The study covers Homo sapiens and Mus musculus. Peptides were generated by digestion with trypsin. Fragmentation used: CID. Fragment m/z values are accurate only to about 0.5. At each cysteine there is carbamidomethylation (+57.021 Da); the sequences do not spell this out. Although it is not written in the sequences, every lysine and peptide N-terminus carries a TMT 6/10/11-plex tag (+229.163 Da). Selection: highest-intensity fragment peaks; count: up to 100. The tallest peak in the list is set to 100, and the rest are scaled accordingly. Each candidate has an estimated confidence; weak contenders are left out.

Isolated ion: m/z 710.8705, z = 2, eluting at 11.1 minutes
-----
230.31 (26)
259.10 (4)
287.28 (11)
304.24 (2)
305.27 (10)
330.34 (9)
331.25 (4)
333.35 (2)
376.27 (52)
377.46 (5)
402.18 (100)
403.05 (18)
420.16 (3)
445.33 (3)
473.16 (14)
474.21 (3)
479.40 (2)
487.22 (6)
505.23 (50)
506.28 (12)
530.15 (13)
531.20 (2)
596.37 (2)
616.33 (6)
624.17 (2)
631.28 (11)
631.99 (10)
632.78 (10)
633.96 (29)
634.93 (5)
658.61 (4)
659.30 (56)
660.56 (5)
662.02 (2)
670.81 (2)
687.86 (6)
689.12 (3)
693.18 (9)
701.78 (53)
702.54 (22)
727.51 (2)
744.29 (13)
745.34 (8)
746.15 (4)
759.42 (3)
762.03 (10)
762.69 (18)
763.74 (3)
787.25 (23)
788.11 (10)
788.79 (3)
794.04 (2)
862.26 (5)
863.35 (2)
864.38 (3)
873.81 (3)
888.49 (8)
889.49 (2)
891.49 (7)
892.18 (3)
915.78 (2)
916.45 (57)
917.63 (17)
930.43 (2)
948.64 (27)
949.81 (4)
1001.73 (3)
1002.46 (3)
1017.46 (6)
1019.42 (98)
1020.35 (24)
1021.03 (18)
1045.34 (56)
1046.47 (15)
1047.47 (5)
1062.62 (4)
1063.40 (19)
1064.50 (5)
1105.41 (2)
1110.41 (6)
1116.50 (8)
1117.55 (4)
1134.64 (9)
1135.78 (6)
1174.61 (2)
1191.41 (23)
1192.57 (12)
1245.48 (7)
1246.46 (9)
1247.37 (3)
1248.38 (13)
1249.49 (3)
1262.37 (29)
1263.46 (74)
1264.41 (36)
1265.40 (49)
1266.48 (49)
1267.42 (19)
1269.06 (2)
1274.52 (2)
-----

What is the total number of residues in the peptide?
Residues: 9.

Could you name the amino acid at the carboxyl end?
K, lysine.

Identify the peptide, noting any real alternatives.
GDAGEQEEK (prob. 0.99)

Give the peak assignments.
402.18: b(2); 1019.42: y(7); 916.45: b(7); 659.30: b(5); 1045.34: b(8); 701.78: precursor-H2O²⁺; 376.27: y(1); 505.23: y(2); 948.64: y(6); 1020.35: y(7)+i; 787.25: b(6); 403.05: b(2)+i; 917.63: b(7)+i; 1046.47: b(8)+i; 473.16: b(3); 744.29: y(4)-H2O; 530.15: b(4); 506.28: y(2)+i; 287.28: b(1); 631.28: a(5); 788.11: b(6)+i; 1134.64: y(8); 745.34: y(4)-H2O+i; 1116.50: y(8)-H2O; 891.49: y(5); 487.22: y(2)-H2O; 1017.46: a(8); 1135.78: y(8)+i; 616.33: y(3)-H2O; 377.46: y(1)+i; 949.81: y(6)+i; 259.10: a(1); 1002.46: y(7)-NH3; 445.33: a(3); 474.21: b(3)+i; 930.43: y(6)-H2O; 531.20: b(4)+i

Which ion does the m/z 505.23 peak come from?
m/z 505.23 is y(2): the last 2 residues (EK), charge 1+.